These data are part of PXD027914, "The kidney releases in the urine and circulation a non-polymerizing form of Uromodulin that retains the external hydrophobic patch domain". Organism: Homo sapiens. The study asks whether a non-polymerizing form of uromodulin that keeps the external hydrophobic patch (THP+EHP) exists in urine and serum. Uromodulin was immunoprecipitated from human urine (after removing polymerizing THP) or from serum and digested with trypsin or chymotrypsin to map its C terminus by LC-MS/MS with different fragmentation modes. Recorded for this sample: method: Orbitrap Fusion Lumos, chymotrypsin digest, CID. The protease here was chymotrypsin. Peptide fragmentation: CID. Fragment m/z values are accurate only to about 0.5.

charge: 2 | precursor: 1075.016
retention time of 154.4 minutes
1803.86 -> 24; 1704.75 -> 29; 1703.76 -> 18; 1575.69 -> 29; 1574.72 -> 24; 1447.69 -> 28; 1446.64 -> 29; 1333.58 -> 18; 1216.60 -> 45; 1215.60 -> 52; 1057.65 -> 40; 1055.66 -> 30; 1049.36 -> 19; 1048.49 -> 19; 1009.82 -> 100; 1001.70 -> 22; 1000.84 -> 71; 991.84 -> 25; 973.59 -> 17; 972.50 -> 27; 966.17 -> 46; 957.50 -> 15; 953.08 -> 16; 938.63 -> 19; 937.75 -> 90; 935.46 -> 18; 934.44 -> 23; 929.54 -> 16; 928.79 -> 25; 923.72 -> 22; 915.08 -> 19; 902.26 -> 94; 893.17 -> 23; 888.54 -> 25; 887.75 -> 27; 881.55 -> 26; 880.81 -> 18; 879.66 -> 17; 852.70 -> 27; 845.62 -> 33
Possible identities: {"LC[Carbamidomethyl]SMEEAINERIQEVAGSL": 0.99}
Modifications: carbamidomethylation on C2
Calculated mass: 2148.0191 Da
Matched intensity: 31%
Backbone bonds with an ion: 8 of 18
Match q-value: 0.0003
Protein match: Resistin (RETN, Q9HD89)
Protein's organism: Homo sapiens
Observed mass: 2148.017 Da
Matched peaks: 934.44 b8; 935.46 b8+i; 966.17 b17^2; 972.50 y9; 973.59 y9+i; 1048.49 b9; 1215.60 y11; 1216.60 y11+i; 1333.58 b11; 1446.64 b12; 1447.69 b12+i; 1574.72 b13; 1575.69 b13+i; 1703.76 b14